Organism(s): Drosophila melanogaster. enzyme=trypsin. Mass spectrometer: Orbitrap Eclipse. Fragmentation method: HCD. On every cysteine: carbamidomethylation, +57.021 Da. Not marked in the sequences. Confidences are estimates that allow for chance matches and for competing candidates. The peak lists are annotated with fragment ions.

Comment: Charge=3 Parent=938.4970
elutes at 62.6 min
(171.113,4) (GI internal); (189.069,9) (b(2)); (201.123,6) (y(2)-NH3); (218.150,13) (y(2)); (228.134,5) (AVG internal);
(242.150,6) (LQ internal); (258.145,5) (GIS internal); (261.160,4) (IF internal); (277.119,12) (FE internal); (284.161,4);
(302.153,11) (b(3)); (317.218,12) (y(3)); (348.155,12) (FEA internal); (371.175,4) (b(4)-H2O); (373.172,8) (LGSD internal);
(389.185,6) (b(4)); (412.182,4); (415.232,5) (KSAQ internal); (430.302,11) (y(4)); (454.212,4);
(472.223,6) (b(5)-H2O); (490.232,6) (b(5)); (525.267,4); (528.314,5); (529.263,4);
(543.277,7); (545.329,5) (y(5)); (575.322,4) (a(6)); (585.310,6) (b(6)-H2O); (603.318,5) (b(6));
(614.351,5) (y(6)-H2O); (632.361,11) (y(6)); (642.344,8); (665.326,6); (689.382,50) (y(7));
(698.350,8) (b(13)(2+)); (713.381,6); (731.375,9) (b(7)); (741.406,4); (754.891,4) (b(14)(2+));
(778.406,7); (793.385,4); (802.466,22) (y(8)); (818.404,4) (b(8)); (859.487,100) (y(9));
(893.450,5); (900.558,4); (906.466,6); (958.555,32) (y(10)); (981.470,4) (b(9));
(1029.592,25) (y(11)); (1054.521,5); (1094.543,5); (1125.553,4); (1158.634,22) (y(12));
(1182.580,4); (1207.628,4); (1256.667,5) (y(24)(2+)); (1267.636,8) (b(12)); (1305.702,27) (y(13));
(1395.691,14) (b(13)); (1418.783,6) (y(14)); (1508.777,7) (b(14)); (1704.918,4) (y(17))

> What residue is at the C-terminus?
Lysine, symbol K.

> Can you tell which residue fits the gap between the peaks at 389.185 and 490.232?
The separation is 101.047, consistent with threonine (T) at residue mass 101.048.

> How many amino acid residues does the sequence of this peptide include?
27 residues long.

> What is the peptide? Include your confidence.
MGISTLQSYKSAQIFEAVGLGSDLVAK (prob. 0.99)

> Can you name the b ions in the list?
b2, b3, b4, b5, b6, b7, b8, b9, b12, b13 and b14.

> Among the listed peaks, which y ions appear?
y2, y3, y4, y5, y6, y7, y8, y9, y10, y11, y12, y13, y14, y17 and y24.

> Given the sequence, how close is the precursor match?
The expected m/z is 938.4966, making the error +0.4 ppm.